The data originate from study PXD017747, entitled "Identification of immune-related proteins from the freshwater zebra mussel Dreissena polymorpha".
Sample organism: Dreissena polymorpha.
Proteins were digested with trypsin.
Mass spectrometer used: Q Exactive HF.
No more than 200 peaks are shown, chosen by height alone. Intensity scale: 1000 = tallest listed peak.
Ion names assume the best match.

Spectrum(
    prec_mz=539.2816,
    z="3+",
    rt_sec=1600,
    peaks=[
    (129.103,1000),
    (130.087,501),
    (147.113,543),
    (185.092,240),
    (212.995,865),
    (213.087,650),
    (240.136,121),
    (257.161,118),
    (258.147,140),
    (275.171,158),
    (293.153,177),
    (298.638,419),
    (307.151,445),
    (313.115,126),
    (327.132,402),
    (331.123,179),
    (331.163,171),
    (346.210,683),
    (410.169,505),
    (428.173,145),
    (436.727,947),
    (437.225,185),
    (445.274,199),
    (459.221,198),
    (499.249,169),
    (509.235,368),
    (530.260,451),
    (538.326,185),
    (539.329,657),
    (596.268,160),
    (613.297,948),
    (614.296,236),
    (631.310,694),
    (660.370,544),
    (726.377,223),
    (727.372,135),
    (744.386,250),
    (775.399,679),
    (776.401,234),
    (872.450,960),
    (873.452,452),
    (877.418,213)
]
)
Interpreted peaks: 147.11 y1 +K | 275.17 y2 +Q | 346.21 y3 +A | 445.27 y4 +V | 660.37 y6 +NT | 775.40 y7 +D | 872.45 y8 +P | 436.73 y8(2+) | 331.16 b3 +KSD | 459.22 b4 +Q | 530.26 b5 +A | 631.31 b6 +T | 744.39 b7 +L | 129.10 y1-18 | 130.09 y1-17 | 257.16 y2-18 | 258.15 y2-17 | 613.30 b6-18 | 307.15 b6-18(2+) | 726.38 b7-18 | 727.37 b7-17 | 185.09 int PD-28 | 213.09 int PD | 313.12 int SDQ-18 | 327.13 int PDN | 331.12 int SDQ | 437.23 y8(2+) 13C | 614.30 b6-18 13C | 776.40 y7 13C | 873.45 y8 13C
Peptide: KSDQATLPDNTVAQK
ID confidence: 99%
Modifications: none; Precursor mass error: +1.0 ppm; Bonds covered: 11 of 14; Residues the ladder does not order: K1-D3, N10-T11